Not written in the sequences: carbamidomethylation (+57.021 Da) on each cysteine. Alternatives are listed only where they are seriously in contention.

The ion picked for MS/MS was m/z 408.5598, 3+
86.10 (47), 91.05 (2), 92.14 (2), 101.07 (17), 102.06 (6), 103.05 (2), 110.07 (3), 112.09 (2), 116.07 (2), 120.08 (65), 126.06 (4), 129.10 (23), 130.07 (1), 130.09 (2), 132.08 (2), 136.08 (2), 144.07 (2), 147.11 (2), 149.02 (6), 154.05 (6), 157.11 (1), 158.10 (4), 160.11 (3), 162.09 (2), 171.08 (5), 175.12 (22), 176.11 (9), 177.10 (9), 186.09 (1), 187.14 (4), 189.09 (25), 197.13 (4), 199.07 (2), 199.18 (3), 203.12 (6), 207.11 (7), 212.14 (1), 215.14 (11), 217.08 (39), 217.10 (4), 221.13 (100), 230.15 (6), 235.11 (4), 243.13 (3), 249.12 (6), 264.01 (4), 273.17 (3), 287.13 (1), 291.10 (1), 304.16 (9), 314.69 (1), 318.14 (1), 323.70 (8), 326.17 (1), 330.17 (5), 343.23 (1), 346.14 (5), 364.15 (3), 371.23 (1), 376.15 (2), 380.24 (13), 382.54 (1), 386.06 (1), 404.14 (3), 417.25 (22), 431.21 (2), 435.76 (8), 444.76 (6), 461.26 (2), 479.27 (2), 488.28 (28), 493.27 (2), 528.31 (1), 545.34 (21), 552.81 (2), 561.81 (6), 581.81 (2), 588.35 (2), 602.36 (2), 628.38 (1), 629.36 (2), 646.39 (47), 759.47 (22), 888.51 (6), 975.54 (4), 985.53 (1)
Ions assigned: a2 221.13, imm F 120.08, imm L/I 86.10, y5 646.39, SE internal 217.08, y8^2+ 488.28, SE-28 internal 189.09, y3 417.25, y1 175.12, y6 759.47, y4 545.34, y6^2+ 380.24, IT internal 215.14, y2 304.16, y5^2+ 323.70, y7-18^2+ 435.76, FS-28 internal 207.11, y9^2+ 561.81, imm E 102.06, TK internal 230.15, b2 249.12, y7^2+ 444.76, y7 888.51, FSE-18 internal 346.14, SEI internal 330.17, FS internal 235.11, FS-18 internal 217.10, IT-28 internal 187.14, y8 975.54, IT-18 internal 197.13, y4^2+ 273.17, FSE internal 364.15, EI internal 243.13, imm R-17 112.09, y9-18^2+ 552.81, SE-18 internal 199.07, y8-18^2+ 479.27, SEIT internal 431.21, y5-17 629.36, y5-18 628.38, ITK internal 343.23, y6-18^2+ 371.23, y1-18 157.11, y4-17 528.31, y5-18^2+ 314.69, TK-18 internal 212.14, y2-17 287.13, b3-18 318.14
Putative peptide: TFSEITKLER, probability 99%
Chemical formula: C54H90N14O18 | Monoisotopic mass: 1222.6558 Da | Explained intensity: 81% | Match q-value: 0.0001

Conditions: Source species: Roseburia intestinalis L1-82. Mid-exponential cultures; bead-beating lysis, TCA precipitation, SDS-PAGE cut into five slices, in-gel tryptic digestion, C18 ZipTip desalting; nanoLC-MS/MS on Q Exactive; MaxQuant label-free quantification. Sample conditions: strain: L1-82; genome: PRJNA30005; medium: YCFA with 0.5% glucose; time: mid-exponential phase. Protease: trypsin. The mass spectrometer used was Q Exactive, with HCD as the fragmentation method.